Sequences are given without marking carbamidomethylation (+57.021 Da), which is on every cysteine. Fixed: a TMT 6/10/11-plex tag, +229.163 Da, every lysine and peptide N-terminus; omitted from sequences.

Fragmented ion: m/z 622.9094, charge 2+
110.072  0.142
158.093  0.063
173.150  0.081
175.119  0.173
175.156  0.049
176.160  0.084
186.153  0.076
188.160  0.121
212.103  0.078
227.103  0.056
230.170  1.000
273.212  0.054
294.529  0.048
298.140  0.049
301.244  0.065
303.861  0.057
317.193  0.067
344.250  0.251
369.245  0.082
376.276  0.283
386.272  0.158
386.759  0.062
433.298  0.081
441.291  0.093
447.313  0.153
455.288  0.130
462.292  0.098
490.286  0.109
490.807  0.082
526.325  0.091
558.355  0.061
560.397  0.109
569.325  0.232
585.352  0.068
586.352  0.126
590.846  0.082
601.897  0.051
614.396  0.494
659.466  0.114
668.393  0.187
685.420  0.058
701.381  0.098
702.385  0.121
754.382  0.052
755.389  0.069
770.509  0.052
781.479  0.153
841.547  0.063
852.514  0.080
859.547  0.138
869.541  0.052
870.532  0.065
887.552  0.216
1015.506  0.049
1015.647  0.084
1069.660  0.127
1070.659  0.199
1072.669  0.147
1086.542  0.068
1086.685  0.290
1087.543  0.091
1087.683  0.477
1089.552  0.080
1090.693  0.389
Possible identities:
1. RAEVLAK (low)
2. RAEVIAK (low)
I/L variants: identical fragment masses.
Measured neutral mass: 1243.804 Da
Peak assignments (first sequence): 230.170 [intact tag], 614.396 [precursor-NH3 2+], 376.276 [y1], 569.325 [b3-NH3], 668.393 [b4-NH3], 386.272 [b1], 447.313 [y2], 781.479 [b5-NH3], 859.547 [y6], 586.352 [b3], 659.466 [y4], 560.397 [y3], 852.514 [b6-NH3], 841.547 [a6], 558.355 [a3], 685.420 [b4], 869.541 [b6]

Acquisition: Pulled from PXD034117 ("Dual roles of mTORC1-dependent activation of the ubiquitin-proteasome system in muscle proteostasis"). The sample originates from Mus musculus. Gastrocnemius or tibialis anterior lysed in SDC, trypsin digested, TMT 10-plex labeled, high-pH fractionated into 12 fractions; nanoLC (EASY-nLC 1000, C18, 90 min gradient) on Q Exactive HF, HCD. Experimental condition: material: skeletal muscle. For digestion, trypsin was used. Acquisition was done on Q Exactive HF.